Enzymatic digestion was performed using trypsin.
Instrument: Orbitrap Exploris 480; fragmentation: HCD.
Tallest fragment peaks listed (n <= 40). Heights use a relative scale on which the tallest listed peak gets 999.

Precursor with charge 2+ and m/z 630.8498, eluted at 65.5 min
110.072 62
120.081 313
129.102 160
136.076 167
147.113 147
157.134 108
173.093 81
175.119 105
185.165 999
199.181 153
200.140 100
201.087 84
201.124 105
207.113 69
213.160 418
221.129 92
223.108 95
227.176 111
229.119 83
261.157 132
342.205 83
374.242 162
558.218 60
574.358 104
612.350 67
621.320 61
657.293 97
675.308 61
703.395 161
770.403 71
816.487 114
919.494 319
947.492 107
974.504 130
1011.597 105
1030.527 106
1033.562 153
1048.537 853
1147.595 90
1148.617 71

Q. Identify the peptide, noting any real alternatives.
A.
- LVECLETVLNK [confident, 99%]

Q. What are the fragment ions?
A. y1-H2O at 129.102 | y1 at 147.113 | a2 at 185.165 | int(TV) at 201.124 | b2 at 213.160 | int(VE) at 229.119 | y2 at 261.157 | b3 at 342.205 | y3 at 374.242 | y5 at 574.358 | y6 at 703.395 | y7 at 816.487 | y8 at 919.494 | y9-H2O at 1030.527 | y9 at 1048.537 | y10 at 1147.595

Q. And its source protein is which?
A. AP-2 complex subunit alpha-1 (Ap2a1, P17426), residues 280 to 290.